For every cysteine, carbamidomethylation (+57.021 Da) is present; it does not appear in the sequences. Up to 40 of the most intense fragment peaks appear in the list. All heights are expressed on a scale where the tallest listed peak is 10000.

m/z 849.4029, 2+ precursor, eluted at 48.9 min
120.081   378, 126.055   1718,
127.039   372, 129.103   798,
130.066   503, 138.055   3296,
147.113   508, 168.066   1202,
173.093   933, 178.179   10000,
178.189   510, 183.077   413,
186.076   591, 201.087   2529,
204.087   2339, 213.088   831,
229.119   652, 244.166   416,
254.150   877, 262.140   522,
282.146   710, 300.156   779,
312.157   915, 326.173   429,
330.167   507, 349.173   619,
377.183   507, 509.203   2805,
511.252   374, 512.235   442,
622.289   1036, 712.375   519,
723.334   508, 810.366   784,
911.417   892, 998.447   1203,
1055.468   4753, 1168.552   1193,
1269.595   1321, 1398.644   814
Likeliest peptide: EAVETLGSTSTICSDK [near certain, 99%]
Modified residues: only the fixed ones | Elemental formula: C68H116N18O30S | Calculated monoisotopic mass: 1696.7825 Da | Error: +5.1 ppm | Explained intensity: 51% | Backbone bonds with an ion: 14 of 15 | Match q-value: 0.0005 | Precursor neutral mass: 1696.791 Da
Matched peaks: 129.103 is y1-H2O+ | 147.113 is y1+ | 173.093 is a2+ | 183.077 is b2-H2O+ | 201.087 is b2+ | 229.119 is int. VE | 262.140 is y2+ | 282.146 is b3-H2O+ | 300.156 is b3+ | 312.157 is int. VET-H2O | 330.167 is int. VET | 349.173 is y3+ | 509.203 is y4+ | 512.235 is b5-H2O+ | 622.289 is y5+ | 723.334 is y6+ | 810.366 is y7+ | 911.417 is y8+ | 998.447 is y9+ | 1055.468 is y10+ | 1168.552 is y11+ | 1269.595 is y12+ | 1398.644 is y13+

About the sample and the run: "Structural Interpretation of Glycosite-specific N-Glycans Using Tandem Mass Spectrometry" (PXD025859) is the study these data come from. Conditions of this sample: organism: Mus musculus; material: brain; treatment: fucosidase. The enzyme used for digestion was trypsin. MS instrument: Orbitrap Fusion Lumos | fragmentation: HCD.